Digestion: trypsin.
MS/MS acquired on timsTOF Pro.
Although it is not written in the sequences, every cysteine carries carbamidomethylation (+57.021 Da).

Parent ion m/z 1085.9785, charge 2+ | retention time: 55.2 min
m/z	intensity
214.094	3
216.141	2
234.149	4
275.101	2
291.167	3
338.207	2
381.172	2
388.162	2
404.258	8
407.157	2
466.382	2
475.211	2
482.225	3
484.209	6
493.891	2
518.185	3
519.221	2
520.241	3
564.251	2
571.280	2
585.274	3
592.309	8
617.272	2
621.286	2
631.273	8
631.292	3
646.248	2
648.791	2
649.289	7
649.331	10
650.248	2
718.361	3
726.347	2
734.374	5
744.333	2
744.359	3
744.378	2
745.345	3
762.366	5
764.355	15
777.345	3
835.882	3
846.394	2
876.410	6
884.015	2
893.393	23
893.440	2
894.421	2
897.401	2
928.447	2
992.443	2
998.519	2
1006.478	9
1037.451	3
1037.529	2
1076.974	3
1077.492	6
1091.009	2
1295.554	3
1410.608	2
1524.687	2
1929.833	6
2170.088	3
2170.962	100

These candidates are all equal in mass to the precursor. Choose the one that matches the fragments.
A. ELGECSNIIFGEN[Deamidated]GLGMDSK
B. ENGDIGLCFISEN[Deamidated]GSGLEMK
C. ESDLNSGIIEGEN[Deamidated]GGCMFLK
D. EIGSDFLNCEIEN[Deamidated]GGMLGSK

The answer is D.

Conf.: very high
Ions assigned: 234.149 is y2 | 291.167 is y3 | 388.162 is int LNC | 404.258 is y4 | 407.157 is int GSDF | 484.209 is b5-H2O | 592.309 is y6 | 621.286 is a6 | 631.273 is b6-H2O | 649.289 is b6 | 649.331 is y7 | 734.374 is a7 | 744.359 is b7-H2O | 762.366 is b7 | 764.355 is y8 | 876.410 is b8 | 893.393 is y9 | 1006.478 is y10 | 1076.974 is parent-H2O++ | 1077.492 is parent-NH3++ | 1295.554 is y12 | 2170.962 is parent